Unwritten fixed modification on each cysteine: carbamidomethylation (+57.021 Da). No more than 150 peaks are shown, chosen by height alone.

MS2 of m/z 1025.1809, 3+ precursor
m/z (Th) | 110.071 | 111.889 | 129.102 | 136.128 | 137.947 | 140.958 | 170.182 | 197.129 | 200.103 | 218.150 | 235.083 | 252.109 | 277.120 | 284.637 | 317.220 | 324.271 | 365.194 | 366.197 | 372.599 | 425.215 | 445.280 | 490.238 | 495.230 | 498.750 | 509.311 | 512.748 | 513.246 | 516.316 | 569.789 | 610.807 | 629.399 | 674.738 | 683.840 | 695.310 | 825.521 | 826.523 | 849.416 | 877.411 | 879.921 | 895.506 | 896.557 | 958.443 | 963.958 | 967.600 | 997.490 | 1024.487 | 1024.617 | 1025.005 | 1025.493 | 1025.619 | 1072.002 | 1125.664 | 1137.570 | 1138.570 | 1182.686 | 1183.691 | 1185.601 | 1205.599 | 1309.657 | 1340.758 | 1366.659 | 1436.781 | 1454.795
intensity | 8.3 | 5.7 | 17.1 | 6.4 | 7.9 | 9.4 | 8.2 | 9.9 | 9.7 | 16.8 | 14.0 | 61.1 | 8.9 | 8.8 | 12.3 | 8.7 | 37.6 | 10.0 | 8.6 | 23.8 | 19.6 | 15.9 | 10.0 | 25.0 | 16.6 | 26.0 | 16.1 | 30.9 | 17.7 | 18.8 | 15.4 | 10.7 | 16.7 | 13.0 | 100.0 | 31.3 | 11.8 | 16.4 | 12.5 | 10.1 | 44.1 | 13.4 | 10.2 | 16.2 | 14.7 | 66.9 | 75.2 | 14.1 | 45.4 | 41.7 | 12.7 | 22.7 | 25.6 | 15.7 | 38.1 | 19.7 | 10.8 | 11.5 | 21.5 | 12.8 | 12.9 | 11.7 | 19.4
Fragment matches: none made
Proposed sequence: unknown
Observed mass: 3072.521 Da

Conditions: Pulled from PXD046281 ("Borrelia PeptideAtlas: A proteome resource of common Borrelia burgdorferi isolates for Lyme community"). Sample origin: Borreliella burgdorferi. Recorded for this sample: run type: fraction series; strain: B31-5A4; extract: total proteome, high pH reversed-phase fractionation; fraction: fraction 14.